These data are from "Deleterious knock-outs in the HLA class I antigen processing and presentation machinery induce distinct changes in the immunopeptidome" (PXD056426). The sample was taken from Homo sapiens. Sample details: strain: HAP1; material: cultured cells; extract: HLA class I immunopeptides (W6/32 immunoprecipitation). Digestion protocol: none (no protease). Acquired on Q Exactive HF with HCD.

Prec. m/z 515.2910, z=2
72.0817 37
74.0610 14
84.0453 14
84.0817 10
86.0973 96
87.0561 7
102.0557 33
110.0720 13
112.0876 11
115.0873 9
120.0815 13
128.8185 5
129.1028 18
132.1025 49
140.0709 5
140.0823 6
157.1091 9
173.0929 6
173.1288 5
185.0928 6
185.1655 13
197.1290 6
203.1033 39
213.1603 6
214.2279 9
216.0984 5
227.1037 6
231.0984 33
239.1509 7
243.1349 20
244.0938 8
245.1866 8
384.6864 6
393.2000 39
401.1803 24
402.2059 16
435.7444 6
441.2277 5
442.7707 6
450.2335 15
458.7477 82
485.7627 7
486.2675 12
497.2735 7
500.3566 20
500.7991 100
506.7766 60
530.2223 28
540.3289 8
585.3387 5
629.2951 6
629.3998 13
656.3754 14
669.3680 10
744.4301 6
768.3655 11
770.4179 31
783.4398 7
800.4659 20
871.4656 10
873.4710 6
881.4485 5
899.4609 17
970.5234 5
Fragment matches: y1 (132.1025); y2 (245.1866); y4 (500.3566); y5 (629.3998); y6 (744.4301); y7 (873.4710); b3 (401.1803); b4 (530.2223); b5 (629.2951); b6++ (393.2000); b6-NH3 (768.3655); b6-NH3++ (384.6864); b7-NH3 (881.4485); b7-NH3++ (441.2277); precursor-NH3++ (506.7766); immonium V (72.0817); immonium E-H2O (84.0453); immonium L/I (86.0973); immonium E (102.0557); immonium R-NH3 (112.0876)
Best candidate: REDEVRLL - 99%
Formula: C43H76N14O15; Monoisotopic mass: 1028.5615 Da; Backbone bonds with an ion: 7 of 7; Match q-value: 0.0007; Taxon: Homo sapiens; Order not shown by the fragments: none